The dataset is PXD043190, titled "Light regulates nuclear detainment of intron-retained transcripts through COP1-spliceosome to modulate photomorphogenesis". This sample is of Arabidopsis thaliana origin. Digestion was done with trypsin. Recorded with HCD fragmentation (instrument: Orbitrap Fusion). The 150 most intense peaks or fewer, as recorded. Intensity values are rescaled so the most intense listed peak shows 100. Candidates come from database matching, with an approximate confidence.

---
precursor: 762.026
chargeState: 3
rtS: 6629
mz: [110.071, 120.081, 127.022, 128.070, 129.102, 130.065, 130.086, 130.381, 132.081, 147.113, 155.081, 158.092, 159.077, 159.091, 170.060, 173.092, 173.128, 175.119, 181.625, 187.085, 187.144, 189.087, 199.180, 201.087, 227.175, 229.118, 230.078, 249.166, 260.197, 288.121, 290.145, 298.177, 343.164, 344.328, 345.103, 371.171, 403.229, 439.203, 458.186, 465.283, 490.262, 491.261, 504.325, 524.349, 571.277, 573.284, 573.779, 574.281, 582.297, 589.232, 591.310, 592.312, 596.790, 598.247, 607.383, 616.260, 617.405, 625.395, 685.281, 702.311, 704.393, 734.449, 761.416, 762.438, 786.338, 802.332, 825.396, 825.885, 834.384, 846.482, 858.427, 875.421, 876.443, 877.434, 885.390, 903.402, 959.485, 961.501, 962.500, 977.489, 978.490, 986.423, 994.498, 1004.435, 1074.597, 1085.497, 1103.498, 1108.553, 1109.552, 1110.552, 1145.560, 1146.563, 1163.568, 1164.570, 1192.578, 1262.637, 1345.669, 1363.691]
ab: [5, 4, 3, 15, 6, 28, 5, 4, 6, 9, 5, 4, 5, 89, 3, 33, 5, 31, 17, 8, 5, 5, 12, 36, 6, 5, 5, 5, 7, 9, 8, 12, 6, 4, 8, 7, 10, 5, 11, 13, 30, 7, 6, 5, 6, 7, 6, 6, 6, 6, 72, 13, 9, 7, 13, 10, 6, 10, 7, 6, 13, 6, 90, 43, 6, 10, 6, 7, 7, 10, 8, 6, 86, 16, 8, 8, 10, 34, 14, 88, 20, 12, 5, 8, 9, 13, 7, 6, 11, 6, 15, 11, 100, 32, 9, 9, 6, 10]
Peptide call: AESSTGTWTTVWTDGLTSLDR
Probability correct: 99%
Close rivals: none in contention
Chemical formula: C98H150N26O37
Cleavages seen: 13 of 20
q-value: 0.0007
Neutral mass: 2283.056 Da
Termini: one end was not made by the enzyme
Order not shown by the fragments: A1-E2, S4-T9, D14-G15
Ion assignments: 175.119 y1, 290.145 y2, 403.229 y3, 490.262 y4, 591.310 y5, 704.393 y6, 876.443 y8, 977.489 y9, 1163.568 y10, 1262.637 y11, 1363.691 y12, 201.087 b2, 288.121 b3, 158.092 y1-NH3, 858.427 y8-H2O, 959.485 y9-H2O, 1145.560 y10-H2O, 573.284 y10-H2O++, 1345.669 y12-H2O, 458.186 b5-H2O, 616.260 b7-H2O, 802.332 b8-H2O, 1004.435 b10-H2O, 1103.498 b11-H2O, 173.092 a2, 159.077 internal-TG, 189.087 internal-ST, 229.118 internal-LD, 159.091 imm(W), 491.261 y4 isotope, 592.312 y5 isotope, 978.490 y9 isotope, 1146.563 y10-H2O isotope, 1164.570 y10 isotope